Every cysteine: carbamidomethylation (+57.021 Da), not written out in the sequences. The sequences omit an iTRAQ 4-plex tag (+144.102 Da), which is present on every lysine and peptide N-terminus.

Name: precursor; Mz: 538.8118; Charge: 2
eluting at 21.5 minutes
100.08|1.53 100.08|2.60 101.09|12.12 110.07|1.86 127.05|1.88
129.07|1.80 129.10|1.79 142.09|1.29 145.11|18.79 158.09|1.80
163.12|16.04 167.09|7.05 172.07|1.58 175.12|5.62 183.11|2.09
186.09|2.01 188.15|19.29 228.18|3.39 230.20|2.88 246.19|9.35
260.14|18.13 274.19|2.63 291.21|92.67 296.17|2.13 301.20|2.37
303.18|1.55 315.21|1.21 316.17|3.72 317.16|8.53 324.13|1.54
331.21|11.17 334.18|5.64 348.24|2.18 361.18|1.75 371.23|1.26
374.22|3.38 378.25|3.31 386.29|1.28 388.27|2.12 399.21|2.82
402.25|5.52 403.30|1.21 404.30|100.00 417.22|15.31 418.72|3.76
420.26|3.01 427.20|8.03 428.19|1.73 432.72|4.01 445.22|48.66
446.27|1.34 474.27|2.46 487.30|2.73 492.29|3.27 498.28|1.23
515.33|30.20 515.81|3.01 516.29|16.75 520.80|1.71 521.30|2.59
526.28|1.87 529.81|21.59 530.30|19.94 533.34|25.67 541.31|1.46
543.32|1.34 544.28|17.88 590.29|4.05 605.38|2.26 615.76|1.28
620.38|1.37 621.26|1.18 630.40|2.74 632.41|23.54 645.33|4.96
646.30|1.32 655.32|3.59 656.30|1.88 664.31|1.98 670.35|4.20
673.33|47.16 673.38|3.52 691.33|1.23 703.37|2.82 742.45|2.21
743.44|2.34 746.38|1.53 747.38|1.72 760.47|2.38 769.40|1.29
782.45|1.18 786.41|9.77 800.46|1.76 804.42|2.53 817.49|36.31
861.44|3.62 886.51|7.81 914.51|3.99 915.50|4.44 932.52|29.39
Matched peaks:
cleaved tag: 145.11
int(GQ-CO): 158.09
int(GQ): 186.09
b1: 260.14
y1-NH3: 274.19
y1: 291.21
b2: 317.16
y2-H2O: 386.29
y2: 404.30
a3: 417.22
b3-H2O: 427.20
b3-NH3: 428.19
b3: 445.22
y3-H2O: 515.33
a4: 516.29
b4-H2O: 526.28
p-H2O^2: 529.81
p-NH3^2: 530.30
y3: 533.34
b4: 544.28
y4: 632.41
a5: 645.33
b5-H2O: 655.32
b5-NH3: 656.30
b5: 673.33
y5-H2O: 742.45
y5-NH3: 743.44
y5: 760.47
b6: 786.41
y6-NH3: 800.46
y6: 817.49
Possible sequences:
#1 N[Deamidated]GQVEIK - 0.99
Modifications: deamidation on N1 | Theoretical neutral mass: 1075.6117 Da | Error: -2.5 ppm | Share of listed intensity explained: 69% | Source protein: C4b-binding protein alpha chain (C4BPA, P04003) | Protein positions: 121-127 | Order taken from the database: none

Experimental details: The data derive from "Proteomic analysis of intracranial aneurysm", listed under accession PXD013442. Organism(s): Homo sapiens. The sample: material: brain vessel tissue; groups in itraq mix: control and three intracranial aneurysm subgroups (pooled). Digested with trypsin. The instrument was LTQ Orbitrap, and the fragmentation method was HCD.